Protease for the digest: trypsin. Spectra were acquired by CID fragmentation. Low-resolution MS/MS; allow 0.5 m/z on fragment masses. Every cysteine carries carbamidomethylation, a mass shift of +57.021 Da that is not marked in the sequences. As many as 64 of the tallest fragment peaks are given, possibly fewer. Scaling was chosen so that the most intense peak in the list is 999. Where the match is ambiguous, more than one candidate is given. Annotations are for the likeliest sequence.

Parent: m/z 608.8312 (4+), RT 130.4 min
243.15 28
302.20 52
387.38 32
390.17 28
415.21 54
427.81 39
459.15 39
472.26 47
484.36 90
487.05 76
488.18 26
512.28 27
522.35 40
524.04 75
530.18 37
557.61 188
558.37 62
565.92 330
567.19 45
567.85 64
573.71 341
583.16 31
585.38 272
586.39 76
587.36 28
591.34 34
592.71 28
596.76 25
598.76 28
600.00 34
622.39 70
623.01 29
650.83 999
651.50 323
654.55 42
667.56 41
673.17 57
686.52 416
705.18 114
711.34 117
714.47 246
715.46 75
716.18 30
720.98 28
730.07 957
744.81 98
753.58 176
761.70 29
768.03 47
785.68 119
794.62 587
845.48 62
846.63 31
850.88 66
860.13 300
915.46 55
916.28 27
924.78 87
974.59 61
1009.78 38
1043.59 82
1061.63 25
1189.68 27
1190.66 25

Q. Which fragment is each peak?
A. 484.36: y9++; 565.92: y10++; 622.39: y11++; 650.83: y12++; 686.52: y13++; 730.07: y14++; 794.62: y15++; 860.13: y16++; 573.71: y16+++; 924.78: y17++; 1009.78: y19++; 711.34: y20+++; 302.20: b3; 415.21: b4; 472.26: b5; 585.38: b6; 714.47: b7; 845.48: b8; 974.59: b9; 1061.63: b10; 1189.68: b12; 785.68: y15-H2O++; 705.18: y20-H2O+++; 715.46: b7 iso1; 846.63: b8 iso1; 1190.66: b12 iso1

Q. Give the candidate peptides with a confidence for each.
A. MGILGIEMESAGLYLNAIHAGK[Label:13C(6)15N(2)]K[Label:13C(6)15N(2)]
Certainty: very high

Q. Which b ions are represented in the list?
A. b3, b4, b5, b6, b7, b8, b9, b10 and b12.

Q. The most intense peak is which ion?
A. m/z 650.83 corresponds to y12++, i.e. the last 12 residues (GLYLNAIHAGKK), charge 2+.